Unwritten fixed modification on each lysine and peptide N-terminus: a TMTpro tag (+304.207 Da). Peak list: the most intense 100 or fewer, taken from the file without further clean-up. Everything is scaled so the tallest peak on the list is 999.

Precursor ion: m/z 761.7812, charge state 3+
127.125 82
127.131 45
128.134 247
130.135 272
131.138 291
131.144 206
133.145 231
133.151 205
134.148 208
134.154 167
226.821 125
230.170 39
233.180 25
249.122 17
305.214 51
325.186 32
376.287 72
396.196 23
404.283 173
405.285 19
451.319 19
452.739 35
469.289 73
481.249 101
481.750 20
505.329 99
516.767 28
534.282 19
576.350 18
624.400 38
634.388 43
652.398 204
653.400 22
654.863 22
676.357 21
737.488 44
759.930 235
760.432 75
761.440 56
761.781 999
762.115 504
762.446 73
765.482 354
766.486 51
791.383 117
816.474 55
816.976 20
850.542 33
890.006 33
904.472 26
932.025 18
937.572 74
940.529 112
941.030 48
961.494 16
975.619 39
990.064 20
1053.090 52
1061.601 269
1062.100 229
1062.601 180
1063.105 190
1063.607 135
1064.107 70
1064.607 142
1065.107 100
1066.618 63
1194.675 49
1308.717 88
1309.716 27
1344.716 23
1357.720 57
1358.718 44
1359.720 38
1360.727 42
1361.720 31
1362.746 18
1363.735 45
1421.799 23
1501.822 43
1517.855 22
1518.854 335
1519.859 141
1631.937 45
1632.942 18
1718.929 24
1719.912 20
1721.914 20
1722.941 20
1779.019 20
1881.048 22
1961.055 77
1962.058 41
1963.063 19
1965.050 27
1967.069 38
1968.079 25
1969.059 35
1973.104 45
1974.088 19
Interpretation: VTFLPINQESAATKR
Estimated confidence: almost certain
Other contenders: nothing close
Modified residues: only the fixed ones
Formula: C90[13C]14H173N23[15N]4O29
Calculated monoisotopic mass: 2282.3244 Da
Precursor mass error: -1.1 ppm
Neutral mass: 2282.322 Da
Order not fixed by the main ion series: A11-R15
Explained peaks:
- y_5, 850.542
- y_6, 937.572
- y_6²⁺, 469.289
- y_7, 1066.618
- y_8, 1194.675
- y_9, 1308.717
- y_9²⁺, 654.863
- y_10, 1421.799
- y_11, 1518.854
- y_11²⁺, 759.930
- y_12, 1631.937
- y_12²⁺, 816.474
- y_13, 1779.019
- y_13²⁺, 890.006
- y_14²⁺, 940.529
- b_1, 404.283
- b_2, 505.329
- b_3, 652.398
- b_4, 765.482
- b_6, 975.619
- y_11-NH3, 1501.822
- y_14-NH3²⁺, 932.025
- b_3-H2O, 634.388
- a_1, 376.287
- a_3, 624.400
- a_4, 737.488
- precursor³⁺, 761.781
- int TF, 249.122
- int PIN, 325.186
- tag ion, 305.214
- reporter, 127.125
- reporter, 127.131
- reporter, 128.134
- reporter, 130.135
- reporter, 131.138
- reporter, 131.144
- reporter, 133.145
- reporter, 133.151
- reporter, 134.148
- reporter, 134.154
- b_1 13C, 405.285
- b_3 13C, 653.400
- y_11²⁺ 13C, 760.432
- precursor³⁺ 13C, 762.115
- precursor³⁺ 13C2, 762.446
- b_4 13C, 766.486
- y_12²⁺ 13C, 816.976
- y_14²⁺ 13C, 941.030
- y_9 13C, 1309.716
- y_11 13C, 1519.859
- y_12 13C, 1632.942

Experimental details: The sample was digested using trypsin. For these measurements the instrument was Orbitrap Fusion Lumos.